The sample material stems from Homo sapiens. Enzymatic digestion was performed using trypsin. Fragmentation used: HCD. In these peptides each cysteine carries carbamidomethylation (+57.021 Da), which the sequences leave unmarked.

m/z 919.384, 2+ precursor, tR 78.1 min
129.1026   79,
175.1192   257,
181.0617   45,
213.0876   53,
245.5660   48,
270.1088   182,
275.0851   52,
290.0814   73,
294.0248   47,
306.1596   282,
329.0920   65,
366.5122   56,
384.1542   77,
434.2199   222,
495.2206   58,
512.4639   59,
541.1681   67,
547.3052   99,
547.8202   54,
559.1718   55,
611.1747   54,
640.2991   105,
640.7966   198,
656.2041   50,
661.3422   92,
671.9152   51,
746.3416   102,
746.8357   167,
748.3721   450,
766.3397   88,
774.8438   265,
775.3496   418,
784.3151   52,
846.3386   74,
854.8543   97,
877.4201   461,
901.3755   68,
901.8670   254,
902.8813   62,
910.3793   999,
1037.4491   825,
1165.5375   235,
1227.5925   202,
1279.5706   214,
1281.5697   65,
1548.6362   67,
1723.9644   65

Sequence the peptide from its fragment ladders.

Precursor at m/z 919.384 and 2+, hence neutral mass 1836.753 Da.

The y ions, taken from the C-terminus, build up from water plus a proton (19.018):
y1 175.1192: +156.1014 = R
y2 306.1596: +131.0404 = M
y3 434.2199: +128.0603 = Q
y4 547.3052: +113.0853 = L/I
y5 661.3422: +114.0370 = N
y6 748.3721: +87.0299 = S
y7 877.4201: +129.0480 = E
y8 1037.4491: +160.0290 = C(+57.02)
y9 1165.5375: +128.0884 = K
y10 1279.5706: +114.0331 = N
Subtract the last y ion from the whole peptide (MH+): 558.19 = a gap, not read here

b ions: N-terminus first, starting mass one proton (1.007):
b2 290.0814: +289.0741 = a gap (could be C(+57.02) + E, in either order)
b? 559.1718: +269.0904 = a gap, not read here

These singly charged ions give only part of the sequence: <289.0741><269.0904>NKCESNLQMR. Any L could be I.

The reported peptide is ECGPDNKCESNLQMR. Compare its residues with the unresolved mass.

Gap 289.0741 -> EC[+57.0215] (289.073)
Gap 269.0904 -> GPD (269.101)
The peptide's calculated mass is 1836.755 Da.

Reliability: 0.99
Labelled peaks: [(175.1192, "y1"), (213.0876, "internal PD"), (270.1088, "internal GPD"), (290.0814, "b2"), (306.1596, "y2"), (329.0920, "b3-H2O"), (384.1542, "internal GPDN"), (434.2199, "y3"), (541.1681, "b5-H2O"), (547.3052, "y4"), (559.1718, "b5"), (640.2991, "y10++"), (656.2041, "b6-NH3"), (661.3422, "y5"), (746.3416, "y12++"), (748.3721, "y6"), (766.3397, "y13-NH3++"), (774.8438, "y13++"), (775.3496, "y13++ M+1"), (846.3386, "y14-NH3++"), (854.8543, "y14++"), (877.4201, "y7"), (910.3793, "prec-H2O++"), (1037.4491, "y8"), (1165.5375, "y9"), (1279.5706, "y10")]